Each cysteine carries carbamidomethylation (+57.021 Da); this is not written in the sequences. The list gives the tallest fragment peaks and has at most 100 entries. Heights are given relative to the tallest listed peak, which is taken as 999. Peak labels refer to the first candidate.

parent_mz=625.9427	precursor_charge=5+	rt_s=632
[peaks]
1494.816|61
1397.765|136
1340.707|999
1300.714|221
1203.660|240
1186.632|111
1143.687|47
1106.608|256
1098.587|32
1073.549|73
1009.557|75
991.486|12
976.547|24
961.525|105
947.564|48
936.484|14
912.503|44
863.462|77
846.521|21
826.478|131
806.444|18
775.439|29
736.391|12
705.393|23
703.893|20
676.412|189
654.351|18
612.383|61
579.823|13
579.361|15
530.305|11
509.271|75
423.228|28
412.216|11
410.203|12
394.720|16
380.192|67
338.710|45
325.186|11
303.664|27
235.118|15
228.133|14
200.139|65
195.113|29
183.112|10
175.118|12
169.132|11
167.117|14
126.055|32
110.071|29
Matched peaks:
175.118,y(1)+
612.383,y(5)+
775.439,y(6)+
912.503,y(7)+
1009.557,y(8)+
1106.608,y(9)+
1203.660,y(10)+
1300.714,y(11)+
1397.765,y(12)+
1494.816,y(13)+
380.192,b(3)+
936.484,b(9)+
1073.549,b(10)+
1186.632,b(11)+
1340.707,b(13)+
1098.587,b(22)-H2O++
167.117,internal PP-CO
195.113,internal PP
235.118,internal HP
110.071,H immonium
Peptide: LEHPPPPPAHLPGPPPPPPPPPHYPVLQR (99%)
Mods: none | Chemical formula: C151H221N39O34 | Mass error: +0.3 ppm | Cleavages seen: 15 of 28 | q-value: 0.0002

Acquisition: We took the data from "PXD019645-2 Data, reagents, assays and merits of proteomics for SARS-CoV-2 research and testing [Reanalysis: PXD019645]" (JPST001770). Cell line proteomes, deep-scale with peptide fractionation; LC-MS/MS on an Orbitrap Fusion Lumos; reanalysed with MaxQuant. Enzyme used for proteolysis: trypsin. Source instrument: Orbitrap Fusion Lumos.